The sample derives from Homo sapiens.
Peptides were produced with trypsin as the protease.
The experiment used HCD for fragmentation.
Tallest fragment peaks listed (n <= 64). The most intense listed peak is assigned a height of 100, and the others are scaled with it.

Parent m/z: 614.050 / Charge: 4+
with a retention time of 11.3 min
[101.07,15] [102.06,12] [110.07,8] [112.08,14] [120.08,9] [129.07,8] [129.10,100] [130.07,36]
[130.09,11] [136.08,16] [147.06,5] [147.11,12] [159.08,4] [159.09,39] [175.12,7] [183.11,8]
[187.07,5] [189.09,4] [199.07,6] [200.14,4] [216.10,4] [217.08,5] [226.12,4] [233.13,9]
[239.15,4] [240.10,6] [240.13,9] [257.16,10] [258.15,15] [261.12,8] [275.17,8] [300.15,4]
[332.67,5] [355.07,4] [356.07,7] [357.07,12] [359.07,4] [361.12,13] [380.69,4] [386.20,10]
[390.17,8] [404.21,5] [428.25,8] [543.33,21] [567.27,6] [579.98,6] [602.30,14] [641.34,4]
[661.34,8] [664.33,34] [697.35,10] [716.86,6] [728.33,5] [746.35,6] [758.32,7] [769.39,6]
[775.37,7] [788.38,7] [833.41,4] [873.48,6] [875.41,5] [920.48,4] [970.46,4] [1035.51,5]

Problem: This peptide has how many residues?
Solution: 20 residues.

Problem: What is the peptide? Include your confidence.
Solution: (+43.01)-KLGEMWSEQSAKDKQPYEQK
Estimated probability: 0.98

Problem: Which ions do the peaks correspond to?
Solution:
- y1 +K, 147.11
- y2 +Q, 275.17
- y3 +E, 404.21
- y4 +Y, 567.27
- y5 +P, 664.33
- y5^2+, 332.67
- y7 +KQ, 920.48
- y8 +D, 1035.51
- y11^2+ +SAK, 661.34
- y14^2+ +SEQ, 833.41
- b5, 602.30
- b6 +W, 788.38
- b7 +S, 875.41
- y1-H2O, 129.10
- y1-NH3, 130.09
- y2-H2O, 257.16
- y2-NH3, 258.15
- y3-H2O, 386.20
- y6-NH3, 775.37
- y12-NH3^2+, 716.86
- int LGE, 300.15
- int PYE, 390.17
- immonium Q, 101.07
- immonium E, 102.06
- immonium Y, 136.08
- immonium W, 159.09

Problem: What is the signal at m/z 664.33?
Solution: The ion y5 gives the peak at m/z 664.33; it corresponds to the last 5 residues (PYEQK), charge 1+.

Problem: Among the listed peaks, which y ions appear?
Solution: y1, y2, y3, y4, y5, y7, y8, y11 and y14.

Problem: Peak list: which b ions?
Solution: b5, b6 and b7.

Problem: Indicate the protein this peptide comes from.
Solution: High mobility group protein B2 (HMGB2, P26583), residues 128 to 147.